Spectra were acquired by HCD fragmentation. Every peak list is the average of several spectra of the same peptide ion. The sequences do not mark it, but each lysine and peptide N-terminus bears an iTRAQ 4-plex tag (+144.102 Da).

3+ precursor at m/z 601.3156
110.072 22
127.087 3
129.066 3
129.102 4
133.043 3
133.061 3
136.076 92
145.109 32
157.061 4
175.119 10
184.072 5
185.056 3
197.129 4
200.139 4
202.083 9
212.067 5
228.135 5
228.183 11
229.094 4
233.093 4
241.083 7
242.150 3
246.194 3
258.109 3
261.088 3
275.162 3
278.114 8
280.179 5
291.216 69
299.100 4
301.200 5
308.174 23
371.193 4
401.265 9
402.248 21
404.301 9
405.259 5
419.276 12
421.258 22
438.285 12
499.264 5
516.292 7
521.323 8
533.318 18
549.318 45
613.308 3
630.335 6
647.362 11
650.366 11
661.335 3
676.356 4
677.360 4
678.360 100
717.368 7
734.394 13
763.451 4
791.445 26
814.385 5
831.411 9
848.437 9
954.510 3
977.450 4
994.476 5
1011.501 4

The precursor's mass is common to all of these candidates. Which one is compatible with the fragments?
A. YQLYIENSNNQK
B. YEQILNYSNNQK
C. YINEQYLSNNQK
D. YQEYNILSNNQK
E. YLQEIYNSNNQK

Answer: E (YLQEIYNSNNQK).

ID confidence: 99%
Assigned peaks:
| m/z | ion |
|---|---|
| 678.360 | b4+ |
| 136.076 | immonium Y |
| 291.216 | y1+ |
| 549.318 | b3+ |
| 145.109 | cleaved tag |
| 791.445 | b5+ |
| 308.174 | b1+ |
| 421.258 | b2+ |
| 402.248 | y2-NH3+ |
| 533.318 | y3+ |
| 734.394 | y5+ |
| 419.276 | y2+ |
| 647.362 | y4+ |
| 650.366 | a4+ |
| 831.411 | y6-NH3+ |
| 848.437 | y6+ |
| 202.083 | int(NS) |
| 401.265 | y2-H2O+ |
| 521.323 | a3+ |
| 278.114 | int(YN) |
| 516.292 | y3-NH3+ |
| 717.368 | y5-NH3+ |
| 630.335 | y4-NH3+ |
| 280.179 | a1+ |
| 184.072 | int(NS-H2O) |
| 994.476 | y7-NH3+ |
| 229.094 | int(NN) |
| 371.193 | int(LQE) |
| 1011.501 | y7+ |
| 763.451 | a5+ |
| 954.510 | b6+ |
| 661.335 | b4-NH3+ |
| 258.109 | int(QE) |
| 242.150 | int(LQ) |